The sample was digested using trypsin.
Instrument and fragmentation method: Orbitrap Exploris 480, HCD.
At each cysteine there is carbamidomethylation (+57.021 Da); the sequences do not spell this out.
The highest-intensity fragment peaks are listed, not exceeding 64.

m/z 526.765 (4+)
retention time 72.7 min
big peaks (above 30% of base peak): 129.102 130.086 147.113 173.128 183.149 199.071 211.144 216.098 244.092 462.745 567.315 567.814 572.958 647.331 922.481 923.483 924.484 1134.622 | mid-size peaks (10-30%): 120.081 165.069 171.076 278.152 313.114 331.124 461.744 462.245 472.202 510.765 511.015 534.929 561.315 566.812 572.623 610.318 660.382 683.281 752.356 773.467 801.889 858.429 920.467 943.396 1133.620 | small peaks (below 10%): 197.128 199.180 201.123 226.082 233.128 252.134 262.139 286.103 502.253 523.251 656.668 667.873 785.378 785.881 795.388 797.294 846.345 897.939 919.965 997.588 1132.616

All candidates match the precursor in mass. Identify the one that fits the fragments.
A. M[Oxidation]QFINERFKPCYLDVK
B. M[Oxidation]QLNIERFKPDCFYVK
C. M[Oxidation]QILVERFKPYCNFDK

Option C, M[Oxidation]QILVERFKPYCNFDK.

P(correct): 99%
Marked peaks:
120.081 → imm F
129.102 → y1-H2O+
130.086 → y1-NH3+
147.113 → y1+
262.139 → y2+
472.202 → y7++
510.765 → p-CH4SO++++
511.015 → p-CH4SO++++ 13C
523.251 → y4+
534.929 → y12+++
572.623 → y13+++
572.958 → y13+++ 13C
610.318 → y14+++
683.281 → y5+
752.356 → y11++
801.889 → y12++
846.345 → y6+
858.429 → y13++
943.396 → y7+